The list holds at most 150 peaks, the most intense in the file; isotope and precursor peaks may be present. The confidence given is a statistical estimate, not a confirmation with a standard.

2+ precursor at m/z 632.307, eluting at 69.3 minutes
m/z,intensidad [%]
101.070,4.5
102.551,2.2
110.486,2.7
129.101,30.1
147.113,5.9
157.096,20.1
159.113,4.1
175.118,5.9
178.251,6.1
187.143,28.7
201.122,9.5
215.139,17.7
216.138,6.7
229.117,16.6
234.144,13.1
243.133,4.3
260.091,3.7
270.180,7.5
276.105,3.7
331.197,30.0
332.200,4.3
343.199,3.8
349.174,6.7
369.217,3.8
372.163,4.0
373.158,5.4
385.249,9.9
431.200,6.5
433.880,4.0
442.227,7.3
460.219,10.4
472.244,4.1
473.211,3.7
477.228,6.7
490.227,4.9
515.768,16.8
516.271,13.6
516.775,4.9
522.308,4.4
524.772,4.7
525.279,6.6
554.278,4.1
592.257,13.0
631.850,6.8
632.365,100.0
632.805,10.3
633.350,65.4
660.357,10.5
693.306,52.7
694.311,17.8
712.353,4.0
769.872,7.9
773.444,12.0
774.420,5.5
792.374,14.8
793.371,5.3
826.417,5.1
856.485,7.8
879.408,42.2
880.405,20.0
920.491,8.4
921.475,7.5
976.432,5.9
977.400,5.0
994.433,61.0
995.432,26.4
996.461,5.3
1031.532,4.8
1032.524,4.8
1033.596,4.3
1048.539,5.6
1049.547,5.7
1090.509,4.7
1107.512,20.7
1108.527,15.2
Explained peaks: 101.070 [imm. Q] | 129.101 [a2] | 147.113 [y1] | 157.096 [b2] | 201.122 [int. VT] | 216.138 [y2-H2O] | 229.117 [int. LD] | 234.144 [y2] | 270.180 [b3] | 349.174 [y3] | 431.200 [y8-H2O²⁺] | 472.244 [b5] | 477.228 [y4] | 592.257 [y5] | 693.306 [y6] | 694.311 [y6+i] | 792.374 [y7] | 793.371 [y7+i] | 879.408 [y8] | 880.405 [y8+i] | 976.432 [y9-H2O] | 977.400 [y9-NH3] | 994.433 [y9] | 995.432 [y9+i] | 1090.509 [y10-NH3] | 1107.512 [y10]
Proposed sequence: GVLDSVTDQDSK, 99%
Chemical formula: C51H86N14O23; Monoisotopic mass: 1262.5990 Da; Bonds covered: 10 of 11; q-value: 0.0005; Observed mass: 1262.599 Da

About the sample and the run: Sample details: organism: Saccharomyces cerevisiae. Proteolytic enzyme: trypsin. The experiment used HCD for fragmentation.